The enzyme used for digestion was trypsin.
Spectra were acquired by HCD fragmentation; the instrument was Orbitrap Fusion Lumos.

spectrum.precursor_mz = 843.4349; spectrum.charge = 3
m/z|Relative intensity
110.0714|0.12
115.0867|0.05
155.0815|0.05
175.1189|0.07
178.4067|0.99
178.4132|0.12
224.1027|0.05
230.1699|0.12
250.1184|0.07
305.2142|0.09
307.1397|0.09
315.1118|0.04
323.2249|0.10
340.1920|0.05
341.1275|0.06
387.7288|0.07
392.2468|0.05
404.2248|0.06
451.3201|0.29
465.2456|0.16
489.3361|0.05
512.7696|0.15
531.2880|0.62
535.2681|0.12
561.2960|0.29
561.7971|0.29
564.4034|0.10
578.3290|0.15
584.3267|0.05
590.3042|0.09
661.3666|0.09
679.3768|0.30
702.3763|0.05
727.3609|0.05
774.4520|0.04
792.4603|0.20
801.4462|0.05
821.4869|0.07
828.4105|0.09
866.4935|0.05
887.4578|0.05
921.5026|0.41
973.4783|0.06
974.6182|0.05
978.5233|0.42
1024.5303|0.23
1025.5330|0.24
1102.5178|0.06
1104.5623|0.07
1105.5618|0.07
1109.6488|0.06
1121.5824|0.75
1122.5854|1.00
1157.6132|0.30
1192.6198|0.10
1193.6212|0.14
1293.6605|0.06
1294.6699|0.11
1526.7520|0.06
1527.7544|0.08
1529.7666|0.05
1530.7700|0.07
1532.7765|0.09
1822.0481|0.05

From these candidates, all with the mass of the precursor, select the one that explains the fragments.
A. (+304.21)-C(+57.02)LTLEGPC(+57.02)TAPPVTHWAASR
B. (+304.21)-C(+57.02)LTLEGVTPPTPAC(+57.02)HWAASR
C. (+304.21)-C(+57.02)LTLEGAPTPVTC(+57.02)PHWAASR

(+304.21)-C(+57.02)LTLEGPC(+57.02)TAPPVTHWAASR, labeled A.

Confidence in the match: 0.90
Identified fragments: y10 M+1 (1122.5854), y10 (1121.5824), b6 (978.5233), b5 (921.5026), b3 (679.3768), y10 2+ M+1 (561.7971), y10 2+ (561.2960), y9 M+1 (1025.5330), y9 (1024.5303), b4 (792.4603), b1 (465.2456), b2 (578.3290), y9 2+ (512.7696), y11 M+1 (1193.6212), immonium H (110.0714), y11 (1192.6198), y5 (590.3042), b3-H2O (661.3666), tag ion (305.2142), y7 (828.4105), y1 (175.1189), y10-NH3 M+1 (1105.5618), y10-NH3 (1104.5623), y12 (1293.6605), y4 (404.2248), y6 (727.3609), b4-H2O (774.4520), int GPC(+57.02) (315.1118)